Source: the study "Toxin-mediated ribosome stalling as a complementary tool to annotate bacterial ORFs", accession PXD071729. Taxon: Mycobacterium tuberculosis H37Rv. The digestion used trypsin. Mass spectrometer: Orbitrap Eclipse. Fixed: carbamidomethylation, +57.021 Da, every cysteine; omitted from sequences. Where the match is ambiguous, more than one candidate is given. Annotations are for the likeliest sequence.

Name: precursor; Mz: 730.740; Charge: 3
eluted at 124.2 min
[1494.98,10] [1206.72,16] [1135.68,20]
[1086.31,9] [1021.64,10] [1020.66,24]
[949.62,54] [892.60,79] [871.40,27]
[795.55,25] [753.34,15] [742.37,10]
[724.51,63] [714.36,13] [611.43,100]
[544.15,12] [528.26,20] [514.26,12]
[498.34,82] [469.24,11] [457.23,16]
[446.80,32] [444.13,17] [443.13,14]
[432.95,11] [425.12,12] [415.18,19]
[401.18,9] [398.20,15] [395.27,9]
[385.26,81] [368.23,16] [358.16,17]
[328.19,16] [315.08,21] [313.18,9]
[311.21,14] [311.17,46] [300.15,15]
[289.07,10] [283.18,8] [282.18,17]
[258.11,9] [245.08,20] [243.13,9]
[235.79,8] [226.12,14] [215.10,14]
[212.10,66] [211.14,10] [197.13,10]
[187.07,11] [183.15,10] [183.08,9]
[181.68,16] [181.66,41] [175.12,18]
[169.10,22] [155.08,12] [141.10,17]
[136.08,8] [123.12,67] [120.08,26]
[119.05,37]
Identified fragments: 175.12 is y1 +R; 385.26 is y3 +PL; 498.34 is y4 +L; 611.43 is y5 +L; 724.51 is y6 +L; 795.55 is y7 +A; 892.60 is y8 +P; 446.80 is y8++; 949.62 is y9 +G; 1020.66 is y10 +A; 1135.68 is y11 +D; 1206.72 is y12 +A; 215.10 is b2 +VD; 328.19 is b3 +L; 457.23 is b4 +E; 514.26 is b5 +G; 742.37 is b7 +LD; 871.40 is b8 +E; 368.23 is y3-NH3; 141.10 is int(PA-CO); 155.08 is int(GP); 169.10 is int(PA); 183.15 is int(LP-CO); 187.07 is int(EG); 211.14 is int(LP); 226.12 is int(AGP); 243.13 is int(LE); 245.08 is int(DE); 258.11 is int(ADA); 282.18 is int(PAL); 300.15 is int(LEG); 358.16 is int(DLE); 395.27 is int(PALL); 415.18 is int(DLEG)
Putative peptide: VDLEGLDELADAGPALLLPLR, 99%
Monoisotopic mass: 2189.1943 Da; Cleavages seen: 17 of 20; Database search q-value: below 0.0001; Species: Mycobacterium tuberculosis; Observed mass: 2189.198 Da